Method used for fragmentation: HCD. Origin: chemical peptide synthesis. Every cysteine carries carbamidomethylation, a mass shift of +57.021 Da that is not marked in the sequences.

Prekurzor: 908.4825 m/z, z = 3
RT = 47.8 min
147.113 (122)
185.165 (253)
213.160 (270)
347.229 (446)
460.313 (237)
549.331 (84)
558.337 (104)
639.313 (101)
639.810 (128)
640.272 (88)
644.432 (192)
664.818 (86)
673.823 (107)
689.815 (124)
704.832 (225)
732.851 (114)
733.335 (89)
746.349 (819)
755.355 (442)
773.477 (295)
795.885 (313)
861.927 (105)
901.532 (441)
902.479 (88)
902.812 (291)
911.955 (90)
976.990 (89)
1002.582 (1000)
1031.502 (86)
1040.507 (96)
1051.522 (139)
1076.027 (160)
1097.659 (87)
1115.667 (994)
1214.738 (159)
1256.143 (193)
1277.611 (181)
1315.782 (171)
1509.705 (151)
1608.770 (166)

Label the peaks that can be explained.
147.113: y1 +K; 347.229: y3 +TV; 460.313: y4 +I; 644.432: y6 +AI; 773.477: y7 +E; 901.532: y8 +Q; 1002.582: y9 +T; 1115.667: y10 +L; 558.337: y10²⁺; 1214.738: y11 +V; 1315.782: y12 +T; 1256.143: y22²⁺; 213.160: b2 +LV; 1051.522: b9; 1277.611: b11 +PE; 639.313: b11²⁺; 704.832: b12²⁺ +M; 1509.705: b13 +T; 755.355: b13²⁺; 1608.770: b14 +V; 911.955: b16²⁺ +LT; 1040.507: b18²⁺ +QE; 1076.027: b19²⁺ +A; 1097.659: y10-H2O; 549.331: y10-H2O²⁺; 746.349: b13-H2O²⁺; 795.885: b14-H2O²⁺; 1031.502: b18-H2O²⁺; 185.165: a2; 902.479: precursor-H2O³⁺; 902.812: precursor-NH3³⁺; 639.810: b11²⁺ iso1

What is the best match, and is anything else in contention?
  LVYTPHPENPEMTVLTQEAIITVK 99%